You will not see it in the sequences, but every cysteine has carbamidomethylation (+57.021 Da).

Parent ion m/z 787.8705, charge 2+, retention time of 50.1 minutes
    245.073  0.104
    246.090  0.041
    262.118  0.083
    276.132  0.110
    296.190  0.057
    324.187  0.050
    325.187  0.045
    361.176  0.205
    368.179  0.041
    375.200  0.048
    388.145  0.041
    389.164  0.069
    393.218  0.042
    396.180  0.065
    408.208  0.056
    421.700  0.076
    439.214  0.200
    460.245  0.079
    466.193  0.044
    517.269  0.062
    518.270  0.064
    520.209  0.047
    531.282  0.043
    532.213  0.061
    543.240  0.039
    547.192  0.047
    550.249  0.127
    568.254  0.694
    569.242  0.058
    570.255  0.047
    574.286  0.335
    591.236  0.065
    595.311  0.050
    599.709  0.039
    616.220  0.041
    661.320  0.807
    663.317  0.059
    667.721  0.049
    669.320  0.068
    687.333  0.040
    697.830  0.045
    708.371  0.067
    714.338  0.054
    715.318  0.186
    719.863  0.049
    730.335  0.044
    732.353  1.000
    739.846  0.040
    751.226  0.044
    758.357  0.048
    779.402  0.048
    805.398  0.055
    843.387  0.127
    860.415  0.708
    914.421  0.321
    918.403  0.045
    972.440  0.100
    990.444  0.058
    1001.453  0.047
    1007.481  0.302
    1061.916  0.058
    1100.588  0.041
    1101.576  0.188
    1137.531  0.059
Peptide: (-17.03)-QLVDEFQASGGVGER
Reliability: high
Runners-up: none
PTMs: cyclisation to pyroglutamate on the N-terminus
Chemical formula: C67H103N19O25
Calculated mass: 1573.7372 Da
Mass error: -6.9 ppm
Bond coverage: 10 of 14
Neutral mass: 1573.726 Da
Fragment matches: 361.176 is y3+, 460.245 is y4+, 517.269 is y5+, 574.286 is y6+, 661.320 is y7+, 732.353 is y8+, 860.415 is y9+, 1007.481 is y10+, 324.187 is b3+, 439.214 is b4+, 568.254 is b5+, 715.318 is b6+, 843.387 is b7+, 914.421 is b8+, 1001.453 is b9+, 714.338 is y8-H2O+, 421.700 is y9-H2O++, 990.444 is y10-NH3+, 550.249 is b5-H2O+, 296.190 is a3+, 245.073 is int. DE, 276.132 is int. FQ

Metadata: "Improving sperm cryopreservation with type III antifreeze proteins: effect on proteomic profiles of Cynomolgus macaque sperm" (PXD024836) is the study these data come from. Recorded for this sample: organism: Macaca fascicularis; material: sperm. Proteolysis was carried out with trypsin. The instrument was timsTOF Pro.